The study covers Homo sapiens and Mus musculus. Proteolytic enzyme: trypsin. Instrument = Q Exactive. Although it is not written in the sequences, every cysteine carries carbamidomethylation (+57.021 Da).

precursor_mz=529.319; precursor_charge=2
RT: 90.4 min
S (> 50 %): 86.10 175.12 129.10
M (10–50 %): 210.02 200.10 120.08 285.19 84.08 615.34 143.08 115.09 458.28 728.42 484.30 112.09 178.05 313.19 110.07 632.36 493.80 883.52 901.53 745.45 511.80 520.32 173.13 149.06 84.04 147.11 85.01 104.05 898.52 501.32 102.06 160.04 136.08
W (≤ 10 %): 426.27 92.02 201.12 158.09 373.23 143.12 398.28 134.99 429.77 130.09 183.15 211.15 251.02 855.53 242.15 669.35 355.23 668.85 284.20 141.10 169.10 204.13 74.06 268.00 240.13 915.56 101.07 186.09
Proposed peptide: AAGLLMGLRR (prob. 99%)
Theoretical neutral mass: 1056.6226 Da
Intensity explained: 58%
Backbone bonds with an ion: 7 of 9
Protein's organism: Homo sapiens
Annotated peaks:
86.10	imm(L/I)
175.12	y1
200.10	b3
285.19	a4
615.34	y5-NH3
143.08	b2
115.09	a2
458.28	y8++
728.42	y6-NH3
484.30	y4-NH3
112.09	imm(R-NH3)
313.19	b4
632.36	y5
493.80	y9++
883.52	b9
745.45	y6
520.32	prec-H2O++
104.05	imm(M)
898.52	y8-NH3
501.32	y4
426.27	b5
158.09	y1-NH3
373.23	y6++
398.28	a5
429.77	y7++
855.53	a9
242.15	internal AGL
355.23	internal AGLL
284.20	internal GLL
915.56	y8